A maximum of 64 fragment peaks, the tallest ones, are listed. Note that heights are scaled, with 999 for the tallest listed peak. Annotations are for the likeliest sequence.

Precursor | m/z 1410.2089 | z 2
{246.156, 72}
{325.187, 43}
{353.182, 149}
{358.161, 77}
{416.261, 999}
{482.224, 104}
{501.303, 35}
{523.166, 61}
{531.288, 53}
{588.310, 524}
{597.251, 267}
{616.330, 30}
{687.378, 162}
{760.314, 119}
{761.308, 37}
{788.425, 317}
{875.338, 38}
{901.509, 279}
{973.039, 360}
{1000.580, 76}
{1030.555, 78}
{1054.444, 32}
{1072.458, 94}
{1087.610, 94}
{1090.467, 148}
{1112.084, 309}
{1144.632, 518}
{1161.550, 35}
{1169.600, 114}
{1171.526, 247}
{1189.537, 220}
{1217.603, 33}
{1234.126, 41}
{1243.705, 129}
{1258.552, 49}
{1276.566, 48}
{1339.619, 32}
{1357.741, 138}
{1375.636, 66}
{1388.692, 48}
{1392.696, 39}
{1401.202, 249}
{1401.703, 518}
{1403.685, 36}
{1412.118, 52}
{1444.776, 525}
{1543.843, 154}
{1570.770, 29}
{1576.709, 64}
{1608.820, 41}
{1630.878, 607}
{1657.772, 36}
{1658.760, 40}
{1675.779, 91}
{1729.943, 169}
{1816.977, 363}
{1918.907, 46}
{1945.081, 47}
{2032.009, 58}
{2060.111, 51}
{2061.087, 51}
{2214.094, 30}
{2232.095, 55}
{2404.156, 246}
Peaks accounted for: 246.156: y2, 416.261: y4, 531.288: y5, 588.310: y6, 687.378: y7, 788.425: y8, 901.509: y9, 1000.580: y10, 1087.610: y11, 1144.632: y12, 1243.705: y13, 1357.741: y14, 1444.776: y15, 1543.843: y16, 1630.878: y17, 1729.943: y18, 1816.977: y19, 1945.081: y20, 973.039: y20++, 2060.111: y21, 1030.555: y21++, 1112.084: y22++, 1169.600: y23++, 1234.126: y24++, 353.182: b3, 482.224: b4, 597.251: b5, 760.314: b6, 875.338: b7, 1090.467: b9, 1189.537: b10, 1276.566: b11, 1375.636: b12, 1576.709: b14, 1675.779: b15, 1918.907: b18, 2232.095: b21, 2404.156: b23, 1072.458: b9-H2O, 1171.526: b10-H2O, 1258.552: b11-H2O, 1657.772: b15-H2O, 1658.760: b15-NH3, 2214.094: b21-H2O, 325.187: a3, 1401.202: prec-H2O++, 1401.703: prec-NH3++, 358.161: internal IED, 523.166: internal EDYD
Matches:
  [-17.0265]-QQIEDYDKSVSVSNVGSVLTVGDGIAR [99%]
PTMs: cyclisation to pyroglutamate on the N-terminus | Calculated monoisotopic mass: 2818.3985 Da | Error: +1.7 ppm | Bonds covered: 22 of 26 | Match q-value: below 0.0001 | Neutral mass: 2818.403 Da

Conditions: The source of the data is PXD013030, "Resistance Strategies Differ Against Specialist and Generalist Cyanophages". Proteins were cut into peptides with trypsin. Spectra were recorded on Q Exactive using HCD fragmentation.